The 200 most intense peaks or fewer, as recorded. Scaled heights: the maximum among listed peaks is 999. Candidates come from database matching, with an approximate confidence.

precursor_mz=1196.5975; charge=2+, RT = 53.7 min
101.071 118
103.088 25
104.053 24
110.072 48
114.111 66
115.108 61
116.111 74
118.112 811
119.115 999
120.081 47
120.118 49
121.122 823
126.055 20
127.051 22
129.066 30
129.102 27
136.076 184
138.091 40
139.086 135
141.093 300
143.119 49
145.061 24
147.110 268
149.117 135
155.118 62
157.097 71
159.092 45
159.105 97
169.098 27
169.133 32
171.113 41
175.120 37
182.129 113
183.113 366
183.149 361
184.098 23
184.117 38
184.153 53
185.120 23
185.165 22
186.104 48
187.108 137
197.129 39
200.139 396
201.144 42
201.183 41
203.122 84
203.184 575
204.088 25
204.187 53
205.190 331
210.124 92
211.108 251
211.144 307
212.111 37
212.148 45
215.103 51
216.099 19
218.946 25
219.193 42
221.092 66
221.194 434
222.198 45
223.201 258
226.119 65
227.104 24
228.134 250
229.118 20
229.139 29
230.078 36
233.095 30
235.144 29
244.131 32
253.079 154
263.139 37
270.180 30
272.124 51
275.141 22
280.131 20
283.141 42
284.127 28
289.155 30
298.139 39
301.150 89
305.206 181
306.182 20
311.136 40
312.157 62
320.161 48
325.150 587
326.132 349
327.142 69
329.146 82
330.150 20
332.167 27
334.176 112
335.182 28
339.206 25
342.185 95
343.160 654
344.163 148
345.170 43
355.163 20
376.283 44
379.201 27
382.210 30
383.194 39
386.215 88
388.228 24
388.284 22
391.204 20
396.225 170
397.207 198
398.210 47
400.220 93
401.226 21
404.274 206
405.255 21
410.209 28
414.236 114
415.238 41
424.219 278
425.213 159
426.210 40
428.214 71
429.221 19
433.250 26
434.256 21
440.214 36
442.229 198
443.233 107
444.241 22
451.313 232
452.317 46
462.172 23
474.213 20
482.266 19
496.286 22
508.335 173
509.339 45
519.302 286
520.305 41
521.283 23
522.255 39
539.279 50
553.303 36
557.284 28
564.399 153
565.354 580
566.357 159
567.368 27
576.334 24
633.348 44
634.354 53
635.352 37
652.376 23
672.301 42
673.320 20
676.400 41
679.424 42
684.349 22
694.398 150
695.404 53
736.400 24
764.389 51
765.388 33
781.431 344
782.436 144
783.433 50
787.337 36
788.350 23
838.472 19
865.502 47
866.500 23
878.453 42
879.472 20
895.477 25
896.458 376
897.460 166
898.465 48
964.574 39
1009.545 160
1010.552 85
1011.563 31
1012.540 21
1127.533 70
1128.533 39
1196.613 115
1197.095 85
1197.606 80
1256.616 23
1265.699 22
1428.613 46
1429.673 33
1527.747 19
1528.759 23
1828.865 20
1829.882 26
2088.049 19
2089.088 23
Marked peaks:
Imm-M 104.053
tag reporter 114.111
tag reporter 115.108
tag reporter 116.111
tag reporter 118.112
tag reporter 119.115
tag reporter 120.118
tag reporter 121.122
Imm-W 159.092
a1 376.283
b1 404.274
b2 519.302
b2 isotope 520.305
y2 564.399
b3 576.334
b4 633.348
y3 679.424
b5 764.389
b5 isotope 765.388
y4 865.502
y4 isotope 866.500
y5 964.574
b8 1127.533
b8 isotope 1128.533
b11 1428.613
y10 1527.747
y10 isotope 1528.759
Best match: [iTRAQ8plex]-VDGGMTFDEGDVWDK[iTRAQ8plex]L (confidence 85%); another sequence or form (confidence 15%)
PTMs: an iTRAQ 8-plex tag on the N-terminus and an iTRAQ 8-plex tag on K15
Formula: C92[13C]14H162N24[15N]2O34S
Calculated monoisotopic mass: 2391.1878 Da
Precursor mass error: -3.1 ppm
Share of listed intensity explained: 21%
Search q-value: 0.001
Protein match: Peptidase M60 domain-containing protein (C7M84_018882, A0A423SG64)
Species: Penaeus vannamei
Specificity: one end was not made by the enzyme

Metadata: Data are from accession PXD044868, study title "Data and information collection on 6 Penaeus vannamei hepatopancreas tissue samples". The sample derives from Penaeus vannamei. Sample conditions: material: hepatopancreas; treatment: white spot syndrome virus infection; time: 12 h post infection. Proteolysis was carried out with trypsin. Acquired on Q Exactive HF.